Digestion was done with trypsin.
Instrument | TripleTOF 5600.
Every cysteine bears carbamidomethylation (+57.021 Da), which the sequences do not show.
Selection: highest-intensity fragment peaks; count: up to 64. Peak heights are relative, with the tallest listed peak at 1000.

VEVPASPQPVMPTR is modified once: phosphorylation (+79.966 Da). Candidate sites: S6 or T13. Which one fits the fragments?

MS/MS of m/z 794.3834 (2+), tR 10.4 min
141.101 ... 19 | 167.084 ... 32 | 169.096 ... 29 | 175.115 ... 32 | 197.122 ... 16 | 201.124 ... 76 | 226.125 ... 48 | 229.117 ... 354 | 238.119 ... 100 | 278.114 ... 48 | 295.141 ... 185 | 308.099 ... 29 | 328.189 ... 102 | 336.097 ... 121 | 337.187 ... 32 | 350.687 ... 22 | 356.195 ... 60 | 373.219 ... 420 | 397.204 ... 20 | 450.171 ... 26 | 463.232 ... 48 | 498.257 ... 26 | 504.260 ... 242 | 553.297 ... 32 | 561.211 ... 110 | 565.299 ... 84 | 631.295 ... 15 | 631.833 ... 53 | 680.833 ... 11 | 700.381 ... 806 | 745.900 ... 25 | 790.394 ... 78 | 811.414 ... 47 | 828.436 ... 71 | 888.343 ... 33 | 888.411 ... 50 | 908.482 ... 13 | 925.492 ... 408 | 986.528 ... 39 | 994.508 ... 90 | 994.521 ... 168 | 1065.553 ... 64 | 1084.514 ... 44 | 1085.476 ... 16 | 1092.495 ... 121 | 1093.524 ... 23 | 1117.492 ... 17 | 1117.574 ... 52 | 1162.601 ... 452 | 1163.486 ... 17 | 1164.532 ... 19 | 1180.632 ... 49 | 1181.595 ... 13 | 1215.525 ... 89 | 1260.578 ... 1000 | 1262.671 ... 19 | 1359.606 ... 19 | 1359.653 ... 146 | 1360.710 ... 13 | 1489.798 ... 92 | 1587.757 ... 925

Looking at y3+ at 373.219, y6+ at 700.381 and y8+ at 925.492, the match is with S6, not with T13. The position is S6, as in VEVPAS[Phospho]PQPVMPTR.

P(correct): 99%
Fragment assignments: 141.10 internal PA-CO, 169.10 internal PA, 201.12 a2+, 229.12 b2+, 328.19 b3+, 336.10 internal PAS[Phospho], 356.20 y3-NH3+, 373.22 y3+, 504.26 y4+, 561.21 internal PAS[Phospho]PQ, 565.30 b6-H3PO4+, 700.38 y6+, 790.39 b8-H3PO4+, 811.41 y7-NH3+, 828.44 y7+, 908.48 y8-NH3+, 925.49 y8+, 986.53 b10-H3PO4+, 994.51 y9-H3PO4+, 1065.55 y10-H3PO4+, 1084.51 b10+, 1092.50 y9+, 1117.57 b11-H3PO4+, 1162.60 y11-H3PO4+, 1215.53 b11+, 1260.58 y11+, 1359.65 y12+, 1587.76 parent+